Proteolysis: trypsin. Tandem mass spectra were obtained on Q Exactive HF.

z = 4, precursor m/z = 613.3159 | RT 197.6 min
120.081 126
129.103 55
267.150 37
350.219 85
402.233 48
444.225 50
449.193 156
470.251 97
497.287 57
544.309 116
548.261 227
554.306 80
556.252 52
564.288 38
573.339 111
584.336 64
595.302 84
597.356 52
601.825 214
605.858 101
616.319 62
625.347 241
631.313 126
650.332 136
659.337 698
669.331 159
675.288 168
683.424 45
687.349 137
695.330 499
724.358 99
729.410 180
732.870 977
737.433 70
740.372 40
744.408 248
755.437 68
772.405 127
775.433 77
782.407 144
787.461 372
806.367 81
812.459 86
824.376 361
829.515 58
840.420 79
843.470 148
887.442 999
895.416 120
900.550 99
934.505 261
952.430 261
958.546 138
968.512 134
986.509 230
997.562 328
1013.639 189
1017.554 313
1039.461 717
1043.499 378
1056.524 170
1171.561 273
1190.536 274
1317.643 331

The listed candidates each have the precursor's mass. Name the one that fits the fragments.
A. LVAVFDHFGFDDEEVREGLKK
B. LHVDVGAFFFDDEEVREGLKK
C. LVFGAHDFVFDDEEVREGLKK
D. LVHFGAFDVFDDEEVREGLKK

D
How many b and y ions does each candidate match? 8 for A, 8 for B, 12 for C and 14 for D.

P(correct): 0.99
Annotated peaks: 829.52 (y7), 544.31 (y9++), 601.83 (y10++), 659.34 (y11++), 732.87 (y12++), 782.41 (y13++), 350.22 (b3), 497.29 (b4), 554.31 (b5), 625.35 (b6), 772.41 (b7), 887.44 (b8), 444.23 (b8++), 986.51 (b9), 129.10 (y1-H2O), 650.33 (y11-H2O++), 724.36 (y12-NH3++), 968.51 (b9-H2O), 120.08 (Imm-F)
Another precursor seems to contribute: LC[+57.0215]VNSLISGAEFVNC[+57.0215]R/3 at m/z 613.64, with 449.19 (y3), 548.26 (y4), 687.35 (b6), 695.33 (y5), 824.38 (y6), 952.43 (y8), 1039.46 (y9)